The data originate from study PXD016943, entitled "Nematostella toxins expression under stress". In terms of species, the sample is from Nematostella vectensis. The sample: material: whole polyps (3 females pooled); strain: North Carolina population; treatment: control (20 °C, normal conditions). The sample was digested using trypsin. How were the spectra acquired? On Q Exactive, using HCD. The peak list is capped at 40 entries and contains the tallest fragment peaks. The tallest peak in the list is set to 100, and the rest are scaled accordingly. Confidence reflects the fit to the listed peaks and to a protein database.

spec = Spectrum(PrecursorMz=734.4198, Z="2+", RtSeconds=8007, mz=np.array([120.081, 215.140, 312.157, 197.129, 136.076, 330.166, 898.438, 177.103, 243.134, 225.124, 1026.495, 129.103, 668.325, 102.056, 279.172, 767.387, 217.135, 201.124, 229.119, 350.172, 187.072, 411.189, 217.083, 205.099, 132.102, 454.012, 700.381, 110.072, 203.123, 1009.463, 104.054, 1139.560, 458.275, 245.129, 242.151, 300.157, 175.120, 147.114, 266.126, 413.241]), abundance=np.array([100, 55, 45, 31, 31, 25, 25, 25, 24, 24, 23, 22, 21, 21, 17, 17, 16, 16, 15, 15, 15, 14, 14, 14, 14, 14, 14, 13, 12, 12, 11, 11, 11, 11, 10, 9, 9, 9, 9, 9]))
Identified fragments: 120.081 = immonium F, 215.140 = a2+, 243.134 = b2+, 225.124 = b2-H2O+, 102.056 = a1+, 279.172 = y2+, 411.189 = b4-H2O+, 132.102 = y1+, 700.381 = y6+, 110.072 = immonium H, 300.157 = int LEG, 413.241 = int LEGL
Ranking: {"ELEGLLIHQVGFL": "65%", "something else": "35%"}